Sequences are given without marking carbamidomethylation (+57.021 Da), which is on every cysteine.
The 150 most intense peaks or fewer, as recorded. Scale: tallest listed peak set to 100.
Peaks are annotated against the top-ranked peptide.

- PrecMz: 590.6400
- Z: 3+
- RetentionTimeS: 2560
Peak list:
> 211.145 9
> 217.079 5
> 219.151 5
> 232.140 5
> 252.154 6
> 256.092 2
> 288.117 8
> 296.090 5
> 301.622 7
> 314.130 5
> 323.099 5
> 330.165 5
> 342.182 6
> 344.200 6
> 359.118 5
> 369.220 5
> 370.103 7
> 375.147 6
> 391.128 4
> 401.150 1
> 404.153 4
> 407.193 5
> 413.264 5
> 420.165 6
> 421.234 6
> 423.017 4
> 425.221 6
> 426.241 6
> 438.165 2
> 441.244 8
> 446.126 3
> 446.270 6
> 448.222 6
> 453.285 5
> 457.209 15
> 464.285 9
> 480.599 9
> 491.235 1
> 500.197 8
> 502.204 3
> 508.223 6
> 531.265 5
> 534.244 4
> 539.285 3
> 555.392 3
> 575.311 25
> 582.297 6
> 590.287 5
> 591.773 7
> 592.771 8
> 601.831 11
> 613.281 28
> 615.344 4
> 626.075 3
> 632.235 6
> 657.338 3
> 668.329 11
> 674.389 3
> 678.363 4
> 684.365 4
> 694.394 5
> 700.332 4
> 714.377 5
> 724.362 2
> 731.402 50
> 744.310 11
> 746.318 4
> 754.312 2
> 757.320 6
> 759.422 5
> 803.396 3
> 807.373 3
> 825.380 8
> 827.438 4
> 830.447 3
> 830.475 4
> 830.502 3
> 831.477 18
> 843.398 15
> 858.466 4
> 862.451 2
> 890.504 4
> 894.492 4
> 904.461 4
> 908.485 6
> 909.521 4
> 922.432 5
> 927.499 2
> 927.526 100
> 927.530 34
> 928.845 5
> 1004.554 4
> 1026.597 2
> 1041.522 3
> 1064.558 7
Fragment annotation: 211.145 = PI internal | 217.079 = b2 | 232.140 = y2 | 256.092 = b3-H2O | 288.117 = TGE internal | 330.165 = VET internal | 342.182 = PIM internal | 344.200 = IMV internal | 446.270 = y4 | 500.197 = b5 | 575.311 = y5 | 613.281 = b6 | 674.389 = y6 | 714.377 = y7-NH3 | 731.402 = y7 | 744.310 = b7 | 825.380 = b8-H2O | 830.475 = y8 | 843.398 = b8 | 909.521 = y9-H2O | 922.432 = b9-H2O | 927.526 = y9 | 1026.597 = y10
Proposed sequence: DTGEPIMVPVGVETLGR
Estimated probability: 99%
Theoretical neutral mass: 1768.9029 Da
Error: -2.7 ppm
Organism: Brucella abortus
Observed mass: 1768.898 Da

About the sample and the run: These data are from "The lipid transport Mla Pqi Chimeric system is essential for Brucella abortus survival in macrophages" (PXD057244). The sample is from Brucella abortus. Sample conditions: material: cell lysate; extract: Strep-tag affinity pull-down of MpcA (MagStrep XT beads). Cleaved with trypsin. MS instrument: timsTOF Pro.